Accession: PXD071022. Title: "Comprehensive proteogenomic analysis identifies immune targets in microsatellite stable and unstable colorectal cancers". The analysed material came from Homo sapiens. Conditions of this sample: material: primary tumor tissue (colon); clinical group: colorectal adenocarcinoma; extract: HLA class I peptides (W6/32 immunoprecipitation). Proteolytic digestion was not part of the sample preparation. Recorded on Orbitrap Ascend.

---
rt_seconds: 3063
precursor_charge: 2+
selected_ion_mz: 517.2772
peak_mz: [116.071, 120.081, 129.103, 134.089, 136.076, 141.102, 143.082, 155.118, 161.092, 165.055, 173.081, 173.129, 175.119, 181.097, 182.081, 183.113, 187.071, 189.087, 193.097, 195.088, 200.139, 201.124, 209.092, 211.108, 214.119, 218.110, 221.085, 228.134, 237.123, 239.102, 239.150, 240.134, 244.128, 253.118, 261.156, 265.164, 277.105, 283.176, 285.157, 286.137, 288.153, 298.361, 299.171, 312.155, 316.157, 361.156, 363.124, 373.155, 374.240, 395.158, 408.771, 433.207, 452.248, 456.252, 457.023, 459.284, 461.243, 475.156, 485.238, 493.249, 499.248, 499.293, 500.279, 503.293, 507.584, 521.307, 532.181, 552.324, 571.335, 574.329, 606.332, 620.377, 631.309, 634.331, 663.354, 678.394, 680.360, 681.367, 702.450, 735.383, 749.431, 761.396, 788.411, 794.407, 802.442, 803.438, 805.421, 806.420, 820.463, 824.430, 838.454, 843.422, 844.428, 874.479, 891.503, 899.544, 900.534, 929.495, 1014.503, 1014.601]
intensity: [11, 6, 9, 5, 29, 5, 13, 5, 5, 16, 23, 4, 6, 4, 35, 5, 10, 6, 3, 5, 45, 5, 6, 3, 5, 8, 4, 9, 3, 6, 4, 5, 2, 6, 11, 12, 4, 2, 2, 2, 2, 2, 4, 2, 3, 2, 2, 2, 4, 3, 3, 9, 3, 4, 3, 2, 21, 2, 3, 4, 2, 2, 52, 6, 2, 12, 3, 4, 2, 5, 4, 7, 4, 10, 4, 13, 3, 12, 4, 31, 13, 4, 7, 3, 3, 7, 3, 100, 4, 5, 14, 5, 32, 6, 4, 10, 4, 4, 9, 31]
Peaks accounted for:
175.12,y1
200.14,a2
211.11,b2-17
228.13,b2
299.17,b3
503.29,y4
634.33,y5
735.38,y6
788.41,y7-18
806.42,y7
Possible identities:
* NIATMSIQR	0.98
Modified residues: none | Elemental formula: C42H76N14O14S | Theoretical neutral mass: 1032.5386 Da | Mass error: +1.2 ppm | Intensity explained: 25% | Cleavages seen: 5 of 8 | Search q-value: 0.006 | Species: Homo sapiens | Measured neutral mass: 1032.540 Da